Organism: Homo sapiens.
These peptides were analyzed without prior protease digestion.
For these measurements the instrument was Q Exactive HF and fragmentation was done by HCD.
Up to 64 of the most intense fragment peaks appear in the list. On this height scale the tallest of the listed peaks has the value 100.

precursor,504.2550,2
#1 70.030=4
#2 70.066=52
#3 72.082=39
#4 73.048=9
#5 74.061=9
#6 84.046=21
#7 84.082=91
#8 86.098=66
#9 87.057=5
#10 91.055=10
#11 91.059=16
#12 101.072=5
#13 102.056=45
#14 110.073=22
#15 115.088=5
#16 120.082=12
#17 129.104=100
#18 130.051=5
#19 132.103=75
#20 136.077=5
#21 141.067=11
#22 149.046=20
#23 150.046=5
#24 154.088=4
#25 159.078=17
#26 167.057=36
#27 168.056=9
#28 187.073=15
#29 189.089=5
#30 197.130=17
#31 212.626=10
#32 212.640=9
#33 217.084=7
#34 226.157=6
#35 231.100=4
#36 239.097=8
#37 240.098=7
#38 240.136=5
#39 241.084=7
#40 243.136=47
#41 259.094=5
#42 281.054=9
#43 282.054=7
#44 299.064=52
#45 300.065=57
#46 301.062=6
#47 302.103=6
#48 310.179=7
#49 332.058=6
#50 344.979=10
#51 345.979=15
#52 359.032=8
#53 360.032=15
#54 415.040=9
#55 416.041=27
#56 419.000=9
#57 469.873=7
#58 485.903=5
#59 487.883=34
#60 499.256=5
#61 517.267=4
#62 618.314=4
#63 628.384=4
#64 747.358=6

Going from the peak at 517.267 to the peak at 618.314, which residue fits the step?
The gap equals 101.047 and corresponds to threonine (T), which has a residue mass of 101.048.

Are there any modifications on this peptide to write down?
No, nothing to report.

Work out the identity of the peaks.
- y_1 +L, 132.103
- b_2 +GE, 187.073
- b_5 +KTT, 517.267
- b_6 +T, 618.314
- b_7 +E, 747.358
- y_2-18, 243.136
- b_5-18, 499.256
- a_2, 159.078
- T immonium, 74.061
- E-18 immonium, 84.046
- K-17 immonium, 84.082
- L/I immonium, 86.098
- E immonium, 102.056

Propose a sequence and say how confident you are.
GEKTTTEEL
Assignment confidence: very high
Other contenders: none in contention

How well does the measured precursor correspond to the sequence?
The theoretical m/z is 504.2482, which gives an error of +13.5 ppm.